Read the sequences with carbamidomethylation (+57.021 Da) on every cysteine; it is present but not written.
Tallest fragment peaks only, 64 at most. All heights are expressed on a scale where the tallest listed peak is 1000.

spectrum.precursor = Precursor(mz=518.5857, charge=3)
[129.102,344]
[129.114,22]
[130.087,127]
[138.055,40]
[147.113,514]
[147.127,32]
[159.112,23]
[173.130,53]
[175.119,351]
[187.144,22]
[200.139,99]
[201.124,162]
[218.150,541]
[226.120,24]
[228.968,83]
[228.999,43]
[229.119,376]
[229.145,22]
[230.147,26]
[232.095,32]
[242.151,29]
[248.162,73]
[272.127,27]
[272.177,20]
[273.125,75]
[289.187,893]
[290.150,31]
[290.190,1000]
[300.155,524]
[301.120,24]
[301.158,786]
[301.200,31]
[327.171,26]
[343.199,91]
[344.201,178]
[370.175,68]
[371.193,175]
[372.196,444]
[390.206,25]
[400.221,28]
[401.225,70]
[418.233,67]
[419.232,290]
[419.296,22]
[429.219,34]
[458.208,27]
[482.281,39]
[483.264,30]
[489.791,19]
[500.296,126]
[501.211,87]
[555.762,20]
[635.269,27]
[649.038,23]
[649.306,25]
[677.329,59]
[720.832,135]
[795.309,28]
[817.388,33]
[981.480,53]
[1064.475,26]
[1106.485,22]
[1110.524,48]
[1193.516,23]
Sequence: ISGSVEGERFDETK
Posterior probability: 0.90
Mass error: -1.1 ppm | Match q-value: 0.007 | Stretches of unproven order: G3-V5, G7-E12
Identified fragments:
y1: 147.113
y2: 248.162
y8: 981.480
y9: 1110.524
y9 2+: 555.762
y12 2+: 677.329
y13 2+: 720.832
b2: 201.124
y1-H2O: 129.102
y1-NH3: 130.087
b4-H2O: 327.171
a2: 173.130
a3: 230.147
imm. R: 129.114

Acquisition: The sample: organism: Metallosphaera javensis; material: whole cells; treatment: none (host monoculture). Proteolytic enzyme: trypsin. Data were collected with HCD fragmentation on Orbitrap Exploris 480.